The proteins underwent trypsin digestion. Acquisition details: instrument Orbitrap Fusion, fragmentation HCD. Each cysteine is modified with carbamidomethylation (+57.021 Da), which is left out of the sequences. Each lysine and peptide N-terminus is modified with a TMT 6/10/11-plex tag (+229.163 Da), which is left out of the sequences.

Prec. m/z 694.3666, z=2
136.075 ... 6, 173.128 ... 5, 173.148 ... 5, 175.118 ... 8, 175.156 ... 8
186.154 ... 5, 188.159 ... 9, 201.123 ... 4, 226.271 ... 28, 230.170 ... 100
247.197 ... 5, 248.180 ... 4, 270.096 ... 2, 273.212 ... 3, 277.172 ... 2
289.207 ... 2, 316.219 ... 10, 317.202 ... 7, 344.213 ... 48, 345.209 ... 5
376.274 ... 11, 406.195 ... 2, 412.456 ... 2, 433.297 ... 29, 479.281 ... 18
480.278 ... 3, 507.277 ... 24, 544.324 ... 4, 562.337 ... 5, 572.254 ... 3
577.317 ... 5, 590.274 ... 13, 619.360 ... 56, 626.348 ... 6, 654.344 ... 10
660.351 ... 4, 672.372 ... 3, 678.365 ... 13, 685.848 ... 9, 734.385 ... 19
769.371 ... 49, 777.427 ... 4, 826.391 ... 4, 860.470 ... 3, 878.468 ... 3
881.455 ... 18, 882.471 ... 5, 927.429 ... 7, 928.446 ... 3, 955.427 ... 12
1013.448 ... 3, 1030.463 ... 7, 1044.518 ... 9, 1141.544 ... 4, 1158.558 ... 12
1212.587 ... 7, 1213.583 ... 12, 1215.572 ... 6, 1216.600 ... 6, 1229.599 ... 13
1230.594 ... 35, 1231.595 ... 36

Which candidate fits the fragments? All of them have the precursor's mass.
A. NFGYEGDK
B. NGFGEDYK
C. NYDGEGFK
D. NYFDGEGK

NYFDGEGK, labeled D.

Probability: 99%
Explained peaks:
mz,ion
136.075,imm. Y
230.170,tag ion
316.219,a1+
344.213,b1+
376.274,y1+
433.297,y2+
479.281,a2+
507.277,b2+
544.324,y3-H2O+
562.337,y3+
619.360,y4+
626.348,a3+
654.344,b3+
685.848,prec-NH3++
734.385,y5+
769.371,b4+
826.391,b5+
881.455,y6+
955.427,b6+
1044.518,y7+